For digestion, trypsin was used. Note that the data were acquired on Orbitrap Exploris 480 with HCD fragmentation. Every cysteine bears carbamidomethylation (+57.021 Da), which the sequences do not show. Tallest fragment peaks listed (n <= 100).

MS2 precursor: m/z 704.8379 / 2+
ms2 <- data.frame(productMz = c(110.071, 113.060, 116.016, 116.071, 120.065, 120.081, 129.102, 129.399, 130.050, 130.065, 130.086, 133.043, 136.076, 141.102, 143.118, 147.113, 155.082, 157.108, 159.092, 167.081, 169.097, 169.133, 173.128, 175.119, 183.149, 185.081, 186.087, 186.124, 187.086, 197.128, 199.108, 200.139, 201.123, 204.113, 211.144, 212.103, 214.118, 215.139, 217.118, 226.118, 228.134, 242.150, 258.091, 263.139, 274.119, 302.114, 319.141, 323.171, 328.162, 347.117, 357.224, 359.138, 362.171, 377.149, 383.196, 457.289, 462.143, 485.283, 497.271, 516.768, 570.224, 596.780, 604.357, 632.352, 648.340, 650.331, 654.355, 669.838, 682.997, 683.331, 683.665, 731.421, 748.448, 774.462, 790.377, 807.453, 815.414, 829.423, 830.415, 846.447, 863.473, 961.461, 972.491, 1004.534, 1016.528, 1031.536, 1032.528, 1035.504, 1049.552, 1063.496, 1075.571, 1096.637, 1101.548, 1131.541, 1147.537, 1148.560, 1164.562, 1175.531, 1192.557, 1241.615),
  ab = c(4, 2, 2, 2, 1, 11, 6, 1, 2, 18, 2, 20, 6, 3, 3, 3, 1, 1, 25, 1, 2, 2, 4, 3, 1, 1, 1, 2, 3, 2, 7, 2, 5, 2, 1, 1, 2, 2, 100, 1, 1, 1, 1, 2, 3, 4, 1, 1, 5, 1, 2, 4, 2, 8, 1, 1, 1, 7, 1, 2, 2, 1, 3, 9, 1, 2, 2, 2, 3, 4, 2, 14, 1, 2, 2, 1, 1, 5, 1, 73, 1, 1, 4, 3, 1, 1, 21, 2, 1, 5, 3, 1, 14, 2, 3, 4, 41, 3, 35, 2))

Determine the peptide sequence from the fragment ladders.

Precursor (2+) at m/z 704.8379: neutral mass 1407.661 Da.

Start at 19.018 (water plus a proton) and follow the y series from the C-terminus:
y1 120.065: +101.047 = T
y2 217.118: +97.053 = P
y3 377.149: +160.031 = C(+57.02)
Remainder from the last y ion to MH+: 1031.52 = a gap of unknown composition

Starting from a proton (1.007), the b series reads from the N-terminus:
b ion 357.224: +356.217 = a gap of unknown composition
b ion 485.283: +128.059 = Q
b ion 632.352: +147.069 = F
b ion 731.421: +99.069 = V
b ion 846.447: +115.026 = D
b ion 1032.528: +186.081 = W
b ion 1192.557: +160.029 = C(+57.02)
Interval from the last b ion to the full peptide (MH+ less H2O): 198.10 = a gap consistent with P + T

Partial sequence: <gap 356.217>QFVDWCPT.

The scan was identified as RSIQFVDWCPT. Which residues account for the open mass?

356.217 = RSI (calculated 356.217)
The whole peptide comes to 1407.661 Da, against 1407.661 measured.

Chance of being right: 0.99
Identified fragments: {"y2": 217.118, "b7": 846.447, "a9": 1164.562, "b9": 1192.557, "imm W": 159.092, "b8": 1032.528, "imm C(cam)": 133.043, "b6": 731.421, "imm F": 120.081, "b5": 632.352, "y3": 377.149, "y2-H2O": 199.108, "b4": 485.283, "internal-SI": 201.123, "b7-NH3": 829.423, "internal-DW": 302.114, "internal-SI-CO": 173.128, "y3-H2O": 359.138, "a8": 1004.534, "internal-DW-CO": 274.119, "b9-NH3": 1175.531, "a5": 604.357, "b8 2+": 516.768, "b3": 357.224, "internal-FVD": 362.171, "b9 2+": 596.780, "internal-CP": 258.091, "internal-WC": 347.117, "internal-DWC": 462.143, "a4": 457.289, "internal-IQ": 242.150, "y1": 120.065}